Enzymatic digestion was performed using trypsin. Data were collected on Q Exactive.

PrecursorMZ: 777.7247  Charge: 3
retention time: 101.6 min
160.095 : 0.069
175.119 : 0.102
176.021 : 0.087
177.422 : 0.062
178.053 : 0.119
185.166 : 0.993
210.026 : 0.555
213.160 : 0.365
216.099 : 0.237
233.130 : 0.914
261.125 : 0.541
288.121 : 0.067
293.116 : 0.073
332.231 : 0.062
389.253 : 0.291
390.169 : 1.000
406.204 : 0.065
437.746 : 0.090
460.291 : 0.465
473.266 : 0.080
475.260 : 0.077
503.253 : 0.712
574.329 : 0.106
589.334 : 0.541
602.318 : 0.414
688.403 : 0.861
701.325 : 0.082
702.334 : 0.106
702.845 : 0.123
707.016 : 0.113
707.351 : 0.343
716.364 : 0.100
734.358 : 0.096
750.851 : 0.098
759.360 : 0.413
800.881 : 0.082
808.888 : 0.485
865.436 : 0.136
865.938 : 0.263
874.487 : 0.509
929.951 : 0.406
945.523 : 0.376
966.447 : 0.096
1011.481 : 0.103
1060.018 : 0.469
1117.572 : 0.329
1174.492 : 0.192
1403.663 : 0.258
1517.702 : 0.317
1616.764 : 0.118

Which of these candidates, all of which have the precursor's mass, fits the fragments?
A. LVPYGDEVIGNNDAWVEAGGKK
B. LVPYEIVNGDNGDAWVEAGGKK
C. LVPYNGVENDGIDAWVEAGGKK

Chosen: B (LVPYEIVNGDNGDAWVEAGGKK). Counting the matched b and y ions gives 13 for A, 22 for B and 13 for C.

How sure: 0.99
Fragment assignments: 185.17 is a_2; 213.16 is b_2; 233.13 is int PY-CO; 261.13 is int PY; 293.12 is int YE; 332.23 is y_3; 389.25 is y_4; 390.17 is int PYE; 437.75 is y_8^2+; 460.29 is y_5; 473.27 is y_9^2+; 503.25 is int PYEI; 574.33 is a_5; 589.33 is y_6; 602.32 is b_5; 688.40 is y_7; 702.33 is y_14^2+; 707.02 is y_20^3+; 716.36 is int PYEIVN; 750.85 is y_15-NH3^2+; 759.36 is y_15^2+; 808.89 is y_16^2+; 865.44 is y_17^2+; 865.94 is y_17^2+ M+1; 874.49 is y_8; 929.95 is y_18^2+; 945.52 is y_9; 1011.48 is y_19^2+; 1060.02 is y_20^2+; 1117.57 is y_11; 1403.66 is y_14; 1517.70 is y_15; 1616.76 is y_16